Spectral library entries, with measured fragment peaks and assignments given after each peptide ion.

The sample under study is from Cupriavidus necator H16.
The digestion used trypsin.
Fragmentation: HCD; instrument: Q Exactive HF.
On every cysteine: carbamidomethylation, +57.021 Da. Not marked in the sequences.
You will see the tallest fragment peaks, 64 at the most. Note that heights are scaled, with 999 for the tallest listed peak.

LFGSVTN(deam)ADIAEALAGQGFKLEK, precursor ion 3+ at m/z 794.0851
{175.119, 40}
{201.087, 43} [internal AE]
{201.123, 78} [internal VT]
{205.098, 66} [internal FG]
{226.119, 141} [internal GSV-H2O]
{233.165, 999} [a2+]
{244.129, 36} [internal GSV]
{258.145, 52} [y2-H2O+]
{261.160, 387} [b2+]
{274.118, 97} [internal FGS-H2O]
{276.155, 71} [y2+]
{292.129, 78} [internal FGS]
{300.155, 44} [internal ADI]
{302.098, 78} [internal N(deam)AD]
{318.181, 157} [b3+]
{345.172, 46}
{345.193, 36}
{360.193, 47}
{363.202, 41}
{373.188, 86}
{385.135, 52}
{387.205, 128} [b4-H2O+]
{389.239, 92} [y3+]
{403.146, 127} [internal TN(deam)AD]
{405.214, 75} [b4+]
{458.277, 39}
{476.287, 61}
{486.271, 53} [b5-H2O+]
{488.235, 40}
{489.274, 38} [y9++]
{498.219, 44}
{516.229, 60}
{517.334, 95} [y4+]
{686.296, 48}
{721.425, 174} [y6+]
{737.917, 56} [y14++]
{759.349, 39}
{787.348, 47}
{830.949, 181} [y16++]
{831.450, 207} [y16++ 13C]
{849.485, 50} [y7+]
{888.464, 306} [y17++]
{906.422, 40} [b9+]
{906.505, 485} [y8+]
{929.977, 57} [y18-H2O++]
{938.986, 640} [y18++]
{977.542, 436} [y9+]
{988.521, 133} [y19++]
{1015.563, 38}
{1019.500, 45} [b10+]
{1032.046, 52} [y20++]
{1032.531, 60}
{1050.528, 40}
{1051.539, 99} [y21-H2O++]
{1060.547, 369} [y21++]
{1090.630, 230} [y10+]
{1134.081, 43} [y22++]
{1161.664, 265} [y11+]
{1290.711, 225} [y12+]
{1361.744, 387} [y13+]
{1474.831, 92} [y14+]
{1589.854, 116} [y15+]
{1775.923, 77} [y17+]
{1876.970, 38} [y18+]
Confidence: 98%